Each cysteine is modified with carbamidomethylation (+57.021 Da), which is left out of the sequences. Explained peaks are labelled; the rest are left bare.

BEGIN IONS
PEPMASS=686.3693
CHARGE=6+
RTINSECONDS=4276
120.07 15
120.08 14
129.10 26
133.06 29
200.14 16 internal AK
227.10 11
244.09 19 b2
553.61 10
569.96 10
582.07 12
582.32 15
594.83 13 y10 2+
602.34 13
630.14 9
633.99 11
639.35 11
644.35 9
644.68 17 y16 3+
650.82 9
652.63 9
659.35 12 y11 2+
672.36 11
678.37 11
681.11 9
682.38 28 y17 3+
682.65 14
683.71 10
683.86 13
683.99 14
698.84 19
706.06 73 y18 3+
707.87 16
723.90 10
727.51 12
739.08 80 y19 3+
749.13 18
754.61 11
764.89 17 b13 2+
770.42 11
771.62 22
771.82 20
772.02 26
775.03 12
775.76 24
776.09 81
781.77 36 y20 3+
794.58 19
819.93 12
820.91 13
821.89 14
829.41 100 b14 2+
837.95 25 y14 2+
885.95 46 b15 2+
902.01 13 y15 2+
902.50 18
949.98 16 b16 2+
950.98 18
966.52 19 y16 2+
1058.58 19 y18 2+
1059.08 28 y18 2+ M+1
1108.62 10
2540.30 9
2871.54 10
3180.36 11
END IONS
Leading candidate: DQQEAEKKKVESQEIQVALEKQTKEIEAKRRDVMA
Match probability: 90%
Modified residues: none
Formula: C173H298N52O61S
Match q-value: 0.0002
Source protein: Dynein heavy chain, cytoplasmic (LOC113503403, A0A7E5WLB6)
Location: 3239-3273
Measured neutral mass: 4112.172 Da

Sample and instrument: The analysed material came from Trichoplusia ni. Experimental condition: strain: High Five cells; material: purified recombinant human UBR4/KCMF1/CALM1 complex with copurified insect proteins; extract: HisTrap affinity and size-exclusion purification. The proteins were cleaved with Asp-N. Fragmentation: HCD; instrument: Orbitrap Exploris 480.